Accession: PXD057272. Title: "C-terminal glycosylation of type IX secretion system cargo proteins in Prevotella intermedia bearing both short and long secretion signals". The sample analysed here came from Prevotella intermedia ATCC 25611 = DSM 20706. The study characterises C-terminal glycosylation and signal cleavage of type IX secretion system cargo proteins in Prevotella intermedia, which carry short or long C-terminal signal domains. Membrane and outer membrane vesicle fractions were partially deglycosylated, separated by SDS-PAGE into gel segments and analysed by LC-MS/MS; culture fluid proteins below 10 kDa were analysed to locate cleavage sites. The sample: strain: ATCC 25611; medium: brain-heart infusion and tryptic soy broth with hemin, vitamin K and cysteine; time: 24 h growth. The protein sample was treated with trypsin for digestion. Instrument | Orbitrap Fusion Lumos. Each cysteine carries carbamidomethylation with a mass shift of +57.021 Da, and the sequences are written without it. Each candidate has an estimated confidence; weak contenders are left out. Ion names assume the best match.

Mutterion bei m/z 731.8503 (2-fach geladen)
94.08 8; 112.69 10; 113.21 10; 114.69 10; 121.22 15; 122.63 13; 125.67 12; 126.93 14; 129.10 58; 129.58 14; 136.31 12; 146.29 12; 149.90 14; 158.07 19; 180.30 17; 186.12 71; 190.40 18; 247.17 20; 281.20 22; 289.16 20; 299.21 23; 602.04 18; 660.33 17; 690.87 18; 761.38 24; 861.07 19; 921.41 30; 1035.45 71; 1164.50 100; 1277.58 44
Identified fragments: b2 186.12, b3-H2O 281.20, y2 289.16, b3 299.21, y5 660.33, y6 761.38, y7 921.41, y8 1035.45, y9 1164.50, y10 1277.58
Ranking:
  GKIENCTEEINR | 99%
Molecular formula: C58H99N19O23S | Calculated monoisotopic mass: 1461.6882 Da | Error: -1.5 ppm | Share of listed intensity explained: 56% | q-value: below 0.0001 | Residues the ladder does not order: G1-K2, E8-I10, N11-R12